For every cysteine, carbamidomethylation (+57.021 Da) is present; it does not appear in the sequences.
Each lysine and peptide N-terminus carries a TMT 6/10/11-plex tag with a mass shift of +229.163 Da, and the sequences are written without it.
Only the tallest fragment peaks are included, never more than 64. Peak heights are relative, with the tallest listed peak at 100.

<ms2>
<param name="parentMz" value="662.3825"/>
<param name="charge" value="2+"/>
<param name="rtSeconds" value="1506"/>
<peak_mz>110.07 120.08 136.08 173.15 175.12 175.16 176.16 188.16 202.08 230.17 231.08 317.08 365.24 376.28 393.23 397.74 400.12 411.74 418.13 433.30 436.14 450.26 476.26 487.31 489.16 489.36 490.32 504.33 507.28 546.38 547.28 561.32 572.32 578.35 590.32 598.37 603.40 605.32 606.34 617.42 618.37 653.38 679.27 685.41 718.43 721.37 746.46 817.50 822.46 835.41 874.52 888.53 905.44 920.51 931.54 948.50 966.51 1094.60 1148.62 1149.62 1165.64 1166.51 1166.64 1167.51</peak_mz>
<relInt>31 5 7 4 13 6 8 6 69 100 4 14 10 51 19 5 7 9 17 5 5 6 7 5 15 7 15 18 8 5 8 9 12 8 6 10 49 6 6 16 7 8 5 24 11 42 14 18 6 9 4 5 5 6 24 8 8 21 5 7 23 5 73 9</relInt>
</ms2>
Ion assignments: 230.17 (cleaved tag), 376.28 (y1), 603.40 (y4), 721.37 (b5), 931.54 (y8), 393.23 (b1), 817.50 (y6), 718.43 (y5), 365.24 (a1), 835.41 (b7), 948.50 (b8), 653.38 (precursor-H2O(2+)), 578.35 (a4), 507.28 (b3), 489.36 (y2), 136.08 (imm. Y), 606.34 (b4), 920.51 (a8), 450.26 (b2), 546.38 (y3), 874.52 (y7)
Candidate sequences:
#1 YGGVDGGLK 90%
Mods: only the fixed ones | Chemical formula: C54[13C]8H100N12[15N]2O17 | Mass error: -7.2 ppm | Explained intensity: 42% | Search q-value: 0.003 | Measured neutral mass: 1322.750 Da | Specificity: one end was not made by the enzyme | Order taken from the database: none

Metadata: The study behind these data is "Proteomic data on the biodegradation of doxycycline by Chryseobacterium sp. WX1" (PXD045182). Sample from Chryseobacterium sp. P567. Recorded for this sample: strain: WX1; material: cells; time: 24 h; medium: doxycycline degradation medium. Cleavage enzyme: trypsin. Spectra were recorded on Orbitrap Exploris 480 using HCD fragmentation.